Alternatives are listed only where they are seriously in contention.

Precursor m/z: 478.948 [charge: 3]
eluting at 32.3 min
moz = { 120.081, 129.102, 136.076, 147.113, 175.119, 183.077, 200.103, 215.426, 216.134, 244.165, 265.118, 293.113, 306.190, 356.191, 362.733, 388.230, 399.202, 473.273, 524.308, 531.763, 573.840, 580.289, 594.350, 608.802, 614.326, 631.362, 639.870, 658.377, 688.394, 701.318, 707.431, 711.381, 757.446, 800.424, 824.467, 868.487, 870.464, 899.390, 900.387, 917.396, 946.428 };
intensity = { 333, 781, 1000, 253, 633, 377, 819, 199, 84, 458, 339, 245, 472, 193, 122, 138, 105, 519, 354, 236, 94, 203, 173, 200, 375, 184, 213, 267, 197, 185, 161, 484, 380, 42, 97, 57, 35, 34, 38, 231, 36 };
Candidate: RANIRLPPEVNR
Confidence: 99%
Modifications: none; Matched intensity: 37%; Backbone bonds with an ion: 7 of 11; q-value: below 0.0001; Residues whose order the peaks leave open: A2-R5, P8-E9
Marked peaks: {"y1": 175.12, "b5²⁺": 306.19, "y6²⁺": 356.19, "b6²⁺": 362.73, "y3": 388.23, "prec-NH3³⁺": 473.27, "b9²⁺": 524.31, "b10²⁺": 573.84, "b5-NH3": 594.35, "y5": 614.33, "y11-NH3²⁺": 631.36, "y11²⁺": 639.87, "b6-NH3": 707.43, "y6": 711.38, "y7": 824.47}

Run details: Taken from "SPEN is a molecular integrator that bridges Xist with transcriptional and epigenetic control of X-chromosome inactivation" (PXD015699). This one is from Mus musculus. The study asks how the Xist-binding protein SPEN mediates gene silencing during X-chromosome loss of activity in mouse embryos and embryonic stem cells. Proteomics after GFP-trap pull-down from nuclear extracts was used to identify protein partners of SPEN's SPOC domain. Cleaved with trypsin. The spectra come from Q Exactive HF-X, and fragmentation was by HCD.